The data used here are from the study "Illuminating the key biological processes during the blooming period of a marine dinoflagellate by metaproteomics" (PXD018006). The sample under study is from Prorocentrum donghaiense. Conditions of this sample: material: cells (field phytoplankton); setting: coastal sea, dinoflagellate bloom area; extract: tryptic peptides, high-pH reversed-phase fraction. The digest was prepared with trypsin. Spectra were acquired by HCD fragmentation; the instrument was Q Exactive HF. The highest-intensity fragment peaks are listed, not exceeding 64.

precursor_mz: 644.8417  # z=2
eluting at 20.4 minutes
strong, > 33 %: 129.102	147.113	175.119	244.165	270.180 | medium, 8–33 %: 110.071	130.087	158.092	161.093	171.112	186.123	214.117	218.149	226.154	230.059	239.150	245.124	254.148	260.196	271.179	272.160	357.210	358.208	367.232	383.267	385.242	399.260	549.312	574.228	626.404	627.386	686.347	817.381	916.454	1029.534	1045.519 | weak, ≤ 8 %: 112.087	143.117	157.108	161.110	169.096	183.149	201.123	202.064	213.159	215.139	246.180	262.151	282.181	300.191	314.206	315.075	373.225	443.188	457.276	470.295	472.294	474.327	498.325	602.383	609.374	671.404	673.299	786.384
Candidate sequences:
1. KMIVMGAQADPK | 99%
Modified residues: none
Monoisotopic mass: 1287.6679 Da
Precursor mass error: +0.7 ppm
Intensity explained: 33%
Protein: Peridinin-chlorophyll a-binding protein (PCP, A0A2U8YM09)
Residues: 99-110
Neutral mass: 1287.669 Da
Specificity: one end was not made by the enzyme
Assignments: 129.102 [y(1)-H2O], 130.087 [y(1)-NH3], 147.113 [y(1)], 226.154 [y(2)-H2O], 244.165 [y(2)], 373.225 [b(3)], 472.294 [b(4)], 686.347 [y(7)], 817.381 [y(8)], 916.454 [y(9)], 1029.534 [y(10)], 1045.519 [b(10)]